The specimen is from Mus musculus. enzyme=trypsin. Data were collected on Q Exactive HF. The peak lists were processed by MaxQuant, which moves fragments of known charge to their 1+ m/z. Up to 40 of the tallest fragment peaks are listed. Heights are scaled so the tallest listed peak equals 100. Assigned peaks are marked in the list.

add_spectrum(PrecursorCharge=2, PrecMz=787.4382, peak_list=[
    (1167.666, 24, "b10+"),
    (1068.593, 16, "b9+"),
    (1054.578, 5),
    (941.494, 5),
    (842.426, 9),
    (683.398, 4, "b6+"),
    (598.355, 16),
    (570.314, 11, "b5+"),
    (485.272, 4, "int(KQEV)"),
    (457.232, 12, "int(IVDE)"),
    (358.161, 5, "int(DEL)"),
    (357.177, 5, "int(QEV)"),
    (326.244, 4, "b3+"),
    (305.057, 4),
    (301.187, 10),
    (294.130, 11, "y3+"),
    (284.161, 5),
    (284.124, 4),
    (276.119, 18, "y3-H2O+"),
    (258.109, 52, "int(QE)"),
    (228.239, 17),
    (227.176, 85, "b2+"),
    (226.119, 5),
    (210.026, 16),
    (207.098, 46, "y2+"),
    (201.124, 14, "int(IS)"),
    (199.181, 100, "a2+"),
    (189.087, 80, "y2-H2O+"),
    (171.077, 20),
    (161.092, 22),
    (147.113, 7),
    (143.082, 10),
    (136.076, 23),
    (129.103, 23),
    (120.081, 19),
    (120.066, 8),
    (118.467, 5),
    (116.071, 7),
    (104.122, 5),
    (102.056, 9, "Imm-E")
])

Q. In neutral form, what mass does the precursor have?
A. The value is 1572.862 Da, the product of (m/z − 1.00728) and 2.

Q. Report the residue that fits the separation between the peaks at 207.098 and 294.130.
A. Spacing 87.032 -> serine (S), residue mass 87.032.

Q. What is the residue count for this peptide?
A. The peptide has 14 residues.

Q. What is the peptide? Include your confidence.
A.
1) IIVDELKQEVISTS - 99%

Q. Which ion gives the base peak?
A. You are looking at a2+ at m/z 199.181, which corresponds to the first 2 residues (II), charge 1+, minus CO.